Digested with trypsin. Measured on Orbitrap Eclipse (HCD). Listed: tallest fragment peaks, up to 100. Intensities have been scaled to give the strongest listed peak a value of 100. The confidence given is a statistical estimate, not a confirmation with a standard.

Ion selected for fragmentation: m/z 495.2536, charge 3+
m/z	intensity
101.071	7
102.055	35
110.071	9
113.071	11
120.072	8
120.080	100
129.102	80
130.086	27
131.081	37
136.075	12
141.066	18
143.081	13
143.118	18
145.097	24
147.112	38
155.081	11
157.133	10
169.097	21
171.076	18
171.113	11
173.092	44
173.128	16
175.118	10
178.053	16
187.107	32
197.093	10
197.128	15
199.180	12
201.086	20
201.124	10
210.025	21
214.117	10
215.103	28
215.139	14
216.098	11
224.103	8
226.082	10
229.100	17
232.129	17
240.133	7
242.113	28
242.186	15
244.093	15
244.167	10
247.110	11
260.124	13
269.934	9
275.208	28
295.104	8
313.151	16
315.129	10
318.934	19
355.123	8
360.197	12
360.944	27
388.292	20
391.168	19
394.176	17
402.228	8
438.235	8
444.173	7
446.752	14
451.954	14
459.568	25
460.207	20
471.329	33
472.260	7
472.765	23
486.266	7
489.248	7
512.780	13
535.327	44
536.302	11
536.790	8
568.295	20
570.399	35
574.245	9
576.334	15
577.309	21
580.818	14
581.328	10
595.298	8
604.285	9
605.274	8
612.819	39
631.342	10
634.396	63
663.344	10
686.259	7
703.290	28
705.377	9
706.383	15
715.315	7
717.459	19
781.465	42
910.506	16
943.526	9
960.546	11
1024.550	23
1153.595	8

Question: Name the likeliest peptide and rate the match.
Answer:
1. [Carbamidomethyl]-TTAENEFVM[Oxidation]LKK: 85%

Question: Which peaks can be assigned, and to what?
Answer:
imm(E)	102.06
imm(F)	120.08
y1-H2O+	129.10
y1-NH3+	130.09
a1+	131.08
y1+	147.11
a2+	232.13
b2-H2O+	242.11
b2+	260.12
y2+	275.21
b3-H2O+	313.15
int AEN	315.13
int VM[Oxidation]L	360.20
y3+	388.29
int AENE	444.17
y7-H2O++	446.75
b4+	460.21
y4-CH4SO+	471.33
precursor-H2O+++	489.25
y8++	512.78
y4+	535.33
y9-H2O++	568.30
y5-CH4SO+	570.40
b5+	574.25
y10-CH4SO++	580.82
y10++	612.82
y11-CH4SO++	631.34
y5+	634.40
y11++	663.34
b6-NH3+	686.26
b6+	703.29
y6+	781.47
y7+	910.51
y8-CH4SO+	960.55
y8+	1024.55
y9+	1153.60